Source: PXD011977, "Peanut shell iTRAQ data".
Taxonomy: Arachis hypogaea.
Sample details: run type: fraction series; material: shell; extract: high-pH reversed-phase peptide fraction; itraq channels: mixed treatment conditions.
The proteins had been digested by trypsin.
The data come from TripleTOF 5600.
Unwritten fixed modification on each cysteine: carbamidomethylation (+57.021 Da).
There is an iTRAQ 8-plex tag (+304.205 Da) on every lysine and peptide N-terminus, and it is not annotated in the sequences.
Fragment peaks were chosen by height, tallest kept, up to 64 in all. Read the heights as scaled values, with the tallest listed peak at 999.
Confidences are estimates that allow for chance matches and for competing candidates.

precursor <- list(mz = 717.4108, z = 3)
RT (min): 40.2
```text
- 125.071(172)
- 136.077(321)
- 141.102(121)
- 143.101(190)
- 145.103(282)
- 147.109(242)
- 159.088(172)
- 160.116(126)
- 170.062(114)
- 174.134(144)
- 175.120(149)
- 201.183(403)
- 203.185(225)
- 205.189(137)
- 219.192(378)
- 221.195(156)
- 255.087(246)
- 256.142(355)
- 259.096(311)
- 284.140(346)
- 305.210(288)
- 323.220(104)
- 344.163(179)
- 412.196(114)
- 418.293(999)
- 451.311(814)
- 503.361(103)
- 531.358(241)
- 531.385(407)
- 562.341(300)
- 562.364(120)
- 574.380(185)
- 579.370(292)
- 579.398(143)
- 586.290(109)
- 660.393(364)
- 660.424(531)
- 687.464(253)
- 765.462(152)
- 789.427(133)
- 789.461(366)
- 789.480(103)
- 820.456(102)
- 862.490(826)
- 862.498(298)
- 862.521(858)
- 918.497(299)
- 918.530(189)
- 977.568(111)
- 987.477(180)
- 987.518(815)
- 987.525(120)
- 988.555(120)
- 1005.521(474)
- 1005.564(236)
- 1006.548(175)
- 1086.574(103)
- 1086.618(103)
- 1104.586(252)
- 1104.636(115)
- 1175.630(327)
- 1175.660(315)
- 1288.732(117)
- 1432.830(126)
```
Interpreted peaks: b1 418.29, y1 451.31, b3 660.42, b6 1005.52, b2 531.39, b4 789.46, b8 1175.66, y2-NH3 562.34, b5 918.50, y4 862.50, y2 579.37, cleaved tag 305.21, b7 1104.59, immonium W 159.09, y3 765.46, b6-H2O 987.53, b9 1288.73, internal PWQ 412.20, b7-H2O 1086.62
Interpretation: LLEEESVAIPWQK (99%)
Mods: only the fixed ones
Chemical formula: C85[13C]14H160N22[15N]2O28
Monoisotopic mass: 2149.2244 Da
Explained intensity: 37%
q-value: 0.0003
Neutral mass: 2149.211 Da